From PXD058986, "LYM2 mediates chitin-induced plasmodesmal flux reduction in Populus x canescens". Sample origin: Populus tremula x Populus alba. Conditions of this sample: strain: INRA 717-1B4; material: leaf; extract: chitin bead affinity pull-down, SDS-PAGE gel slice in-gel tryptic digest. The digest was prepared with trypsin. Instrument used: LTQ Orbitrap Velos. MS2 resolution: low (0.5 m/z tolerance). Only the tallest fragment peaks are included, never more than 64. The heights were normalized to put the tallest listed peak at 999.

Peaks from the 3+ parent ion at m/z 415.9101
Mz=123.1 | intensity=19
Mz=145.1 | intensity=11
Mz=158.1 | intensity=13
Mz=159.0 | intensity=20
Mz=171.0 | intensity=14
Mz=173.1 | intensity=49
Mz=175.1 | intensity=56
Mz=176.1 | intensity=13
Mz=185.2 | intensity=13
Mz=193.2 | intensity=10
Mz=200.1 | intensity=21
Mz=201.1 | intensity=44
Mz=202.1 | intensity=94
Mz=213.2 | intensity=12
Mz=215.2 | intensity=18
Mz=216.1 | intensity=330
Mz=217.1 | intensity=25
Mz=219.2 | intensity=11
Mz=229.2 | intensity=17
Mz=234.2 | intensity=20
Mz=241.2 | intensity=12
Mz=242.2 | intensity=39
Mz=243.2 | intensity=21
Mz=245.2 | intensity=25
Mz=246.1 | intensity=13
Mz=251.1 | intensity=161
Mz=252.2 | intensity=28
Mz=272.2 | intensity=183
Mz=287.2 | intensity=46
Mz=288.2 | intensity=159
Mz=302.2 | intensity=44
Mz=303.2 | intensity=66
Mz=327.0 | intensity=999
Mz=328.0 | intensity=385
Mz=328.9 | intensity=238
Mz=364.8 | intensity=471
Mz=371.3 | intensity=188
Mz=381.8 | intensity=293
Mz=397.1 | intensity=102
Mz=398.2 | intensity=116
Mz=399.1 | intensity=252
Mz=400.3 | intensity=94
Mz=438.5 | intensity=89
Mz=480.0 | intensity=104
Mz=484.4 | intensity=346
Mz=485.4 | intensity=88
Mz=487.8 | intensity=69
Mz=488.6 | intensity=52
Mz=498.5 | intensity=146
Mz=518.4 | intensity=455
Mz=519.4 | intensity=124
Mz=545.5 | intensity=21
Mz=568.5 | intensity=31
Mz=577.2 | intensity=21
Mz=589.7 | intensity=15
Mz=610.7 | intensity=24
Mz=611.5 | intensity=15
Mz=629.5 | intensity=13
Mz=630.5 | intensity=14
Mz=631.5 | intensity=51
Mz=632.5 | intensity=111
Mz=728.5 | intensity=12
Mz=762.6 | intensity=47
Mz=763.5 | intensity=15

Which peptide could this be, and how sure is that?
1. LHPVAPM(+15.99)LVPR, probability 0.99

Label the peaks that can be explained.
y6++ (364.8); b5 (518.4); y4 (484.4); b7++ (381.8); y3 (371.3); y2 (272.2); b2 (251.1); y9++ (498.5); b5 isotope (519.4); b8++ (438.5); y4 isotope (485.4); b9++ (487.8); y1 (175.1); y5 (631.5); b7 (762.6); b7 isotope (763.5)

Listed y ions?
y1, y2, y3, y4, y5, y6 and y9.

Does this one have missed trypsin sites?
None were missed.

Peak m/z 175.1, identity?
Peak at m/z 175.1, assigned y1: the last residue (R), charge 1+.